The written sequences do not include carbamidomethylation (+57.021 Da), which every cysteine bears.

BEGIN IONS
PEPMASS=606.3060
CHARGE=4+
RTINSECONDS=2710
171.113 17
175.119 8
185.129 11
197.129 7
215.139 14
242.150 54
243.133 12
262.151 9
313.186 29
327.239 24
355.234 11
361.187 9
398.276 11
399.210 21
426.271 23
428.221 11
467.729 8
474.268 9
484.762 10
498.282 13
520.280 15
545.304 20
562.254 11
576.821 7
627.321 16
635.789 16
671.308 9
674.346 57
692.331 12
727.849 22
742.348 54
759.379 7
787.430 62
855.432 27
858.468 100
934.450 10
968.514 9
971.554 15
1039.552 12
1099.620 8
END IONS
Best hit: IEQHKNDEEFLALIDEVHSR (confidence 0.99)
Calculated monoisotopic mass: 2421.1925 Da; Mass error: +1.0 ppm; Matched intensity: 37%; Bond coverage: 12 of 19; Source protein: Fatty acid synthase (PSYICH_LOCUS15116, A0A9P0DBQ1); Location: 456-475; Species: Psylliodes chrysocephalus; Precursor neutral mass: 2421.195 Da
Ions assigned:
175.119 y(1)
215.139 a(2)
243.133 b(2)
262.151 y(2)
399.210 y(3)
428.221 y(7)^2+
484.762 y(8)^2+
498.282 y(4)
520.280 y(9)^2+
562.254 b(9)^2+
576.821 y(10)^2+
627.321 y(5)
635.789 b(10)^2+
692.331 b(11)^2+
727.849 b(12)^2+
742.348 y(6)
855.432 y(7)
968.514 y(8)
1039.552 y(9)
Probable second peptide in the scan: LGAIAIEAAVER [z=2] - b(2) 171.113, b(3) 242.150, b(4) 355.234, b(5) 426.271, y(4) 474.268, y(5) 545.304, y(6) 674.346, y(7) 787.430, y(8) 858.468, y(9) 971.554

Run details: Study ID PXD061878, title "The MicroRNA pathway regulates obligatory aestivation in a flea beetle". The origin of the sample is Psylliodes chrysocephalus. Conditions of this sample: material: whole body, adult females (pool of 4). Cleavage enzyme: trypsin. The instrument in this experiment was Q Exactive; ions were fragmented by HCD.